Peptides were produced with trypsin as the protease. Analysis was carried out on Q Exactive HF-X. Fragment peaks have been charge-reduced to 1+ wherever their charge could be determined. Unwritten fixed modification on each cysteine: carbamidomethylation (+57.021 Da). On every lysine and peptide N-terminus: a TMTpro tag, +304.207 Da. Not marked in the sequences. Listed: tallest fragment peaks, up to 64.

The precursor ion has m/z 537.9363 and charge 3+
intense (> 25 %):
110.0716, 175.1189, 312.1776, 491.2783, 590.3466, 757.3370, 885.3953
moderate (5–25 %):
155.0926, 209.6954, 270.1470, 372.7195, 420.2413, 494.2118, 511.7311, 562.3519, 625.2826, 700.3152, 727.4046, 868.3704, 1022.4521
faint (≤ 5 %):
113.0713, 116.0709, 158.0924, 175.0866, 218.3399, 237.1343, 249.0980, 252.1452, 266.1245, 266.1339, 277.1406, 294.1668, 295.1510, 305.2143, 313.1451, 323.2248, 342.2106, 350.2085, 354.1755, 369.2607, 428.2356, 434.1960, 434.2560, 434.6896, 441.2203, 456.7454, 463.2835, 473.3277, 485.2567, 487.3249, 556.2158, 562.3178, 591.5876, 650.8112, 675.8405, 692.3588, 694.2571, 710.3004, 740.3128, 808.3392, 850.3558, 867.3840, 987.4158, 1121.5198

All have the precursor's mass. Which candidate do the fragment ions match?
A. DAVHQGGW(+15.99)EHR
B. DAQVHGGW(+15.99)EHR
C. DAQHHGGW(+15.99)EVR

DAVHQGGW(+15.99)EHR, listed as A.

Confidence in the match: good
Fragment assignments: 110.0716: imm(H); 590.3466: b3; 491.2783: b2; 757.3370: y6; 175.1189: y1; 885.3953: y7; 312.1776: y2; 727.4046: b4; 420.2413: b1; 868.3704: y7-NH3; 562.3519: a3; 1022.4521: y8; 625.2826: y4-H2O; 700.3152: y5; 511.7311: y8^2; 867.3840: y7-H2O; 266.1245: int. HQ; 463.2835: a2; 485.2567: b7^2; 441.2203: y3; 295.1510: y2-NH3; 740.3128: y6-NH3; 313.1451: y4-H2O^2; 158.0924: y1-NH3; 434.1960: y7-H2O^2; 428.2356: b5^2; 305.2143: cleaved tag; 294.1668: y2-H2O; 456.7454: b6^2; 237.1343: int. VH; 434.6896: y7-NH3^2; 1121.5198: y9; 650.8112: b9^2